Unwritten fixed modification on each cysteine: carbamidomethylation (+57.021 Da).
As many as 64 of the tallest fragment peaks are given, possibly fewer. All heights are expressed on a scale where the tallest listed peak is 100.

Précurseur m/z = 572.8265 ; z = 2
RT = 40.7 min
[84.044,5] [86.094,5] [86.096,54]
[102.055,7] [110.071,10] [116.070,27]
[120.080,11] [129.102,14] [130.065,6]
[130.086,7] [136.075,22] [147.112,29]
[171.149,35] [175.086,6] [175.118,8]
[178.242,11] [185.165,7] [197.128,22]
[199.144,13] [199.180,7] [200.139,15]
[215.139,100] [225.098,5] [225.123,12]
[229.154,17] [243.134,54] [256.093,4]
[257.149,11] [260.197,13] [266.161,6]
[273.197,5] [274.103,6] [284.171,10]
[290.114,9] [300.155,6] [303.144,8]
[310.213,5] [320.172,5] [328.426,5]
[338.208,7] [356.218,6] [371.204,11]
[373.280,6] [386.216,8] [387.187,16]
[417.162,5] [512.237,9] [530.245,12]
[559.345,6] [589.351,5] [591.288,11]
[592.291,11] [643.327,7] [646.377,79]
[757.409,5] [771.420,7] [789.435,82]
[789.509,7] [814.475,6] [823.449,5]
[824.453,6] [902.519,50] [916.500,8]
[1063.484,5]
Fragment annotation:
147.112 y1
260.197 y2
373.280 y3
589.351 y5
646.377 y6
789.435 y7
902.519 y8
243.134 b2
356.218 b3
643.327 b6
129.102 y1-H2O
130.086 y1-NH3
771.420 y7-H2O
386.216 y7-H2O²⁺
225.123 b2-H2O
338.208 b3-H2O
102.055 a1
215.139 a2
229.154 internal LE(+14.02)-CO
256.093 internal GSE-H2O
257.149 internal LE(+14.02)
274.103 internal GSE
387.187 internal GSEL
417.162 internal E(+14.02)GSE
84.044 Imm-E-H2O
86.096 Imm-L/I
Candidate sequences:
#1 ELLE(+14.02)GSELIK [probable, 90%]
Modified residues: methylation on E4; Matched intensity: 62%; Bonds covered: 8 of 9; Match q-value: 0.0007; Neutral mass: 1143.638 Da

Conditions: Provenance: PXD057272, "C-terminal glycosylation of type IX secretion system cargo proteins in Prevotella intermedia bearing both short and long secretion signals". Sample origin: Prevotella intermedia ATCC 25611 = DSM 20706. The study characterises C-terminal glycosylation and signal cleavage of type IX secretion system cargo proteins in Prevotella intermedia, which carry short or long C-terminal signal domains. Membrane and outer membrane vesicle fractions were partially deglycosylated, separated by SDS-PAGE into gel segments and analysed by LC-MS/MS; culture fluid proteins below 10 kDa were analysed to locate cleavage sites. Sample details: strain: ATCC 25611; medium: brain-heart infusion and tryptic soy broth with hemin, vitamin K and cysteine; time: 24 h growth. The digesting enzyme was trypsin. MS used: Orbitrap Fusion Lumos.